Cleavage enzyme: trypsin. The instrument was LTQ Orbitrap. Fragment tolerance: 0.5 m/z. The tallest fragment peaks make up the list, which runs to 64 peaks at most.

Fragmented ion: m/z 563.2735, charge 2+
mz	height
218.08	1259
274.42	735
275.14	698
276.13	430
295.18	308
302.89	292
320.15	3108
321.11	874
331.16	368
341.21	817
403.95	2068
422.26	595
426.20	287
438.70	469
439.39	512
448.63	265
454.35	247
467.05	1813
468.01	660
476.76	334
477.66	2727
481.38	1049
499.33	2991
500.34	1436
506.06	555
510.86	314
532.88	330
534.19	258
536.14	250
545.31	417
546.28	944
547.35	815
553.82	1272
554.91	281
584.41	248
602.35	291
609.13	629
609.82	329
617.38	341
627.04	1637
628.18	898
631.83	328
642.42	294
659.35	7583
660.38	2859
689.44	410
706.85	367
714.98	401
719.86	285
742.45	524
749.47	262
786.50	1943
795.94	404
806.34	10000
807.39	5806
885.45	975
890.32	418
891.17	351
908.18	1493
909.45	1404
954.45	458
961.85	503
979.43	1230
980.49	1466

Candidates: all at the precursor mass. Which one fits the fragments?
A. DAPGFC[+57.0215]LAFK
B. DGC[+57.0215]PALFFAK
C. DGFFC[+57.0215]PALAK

Best fit: C
Matched b and y ions: 4 for A, 5 for B and 13 for C.

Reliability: confident, 99%
Fragment annotation: 218.08 -> y2 | 331.16 -> y3 | 499.33 -> y5 | 659.35 -> y6 | 806.34 -> y7 | 403.95 -> y7(2+) | 477.66 -> y8(2+) | 320.15 -> b3 | 467.05 -> b4 | 627.04 -> b5 | 908.18 -> b8 | 979.43 -> b9 | 609.13 -> b5-18 | 890.32 -> b8-18 | 468.01 -> b4 iso1 | 628.18 -> b5 iso1 | 660.38 -> y6 iso1 | 807.39 -> y7 iso1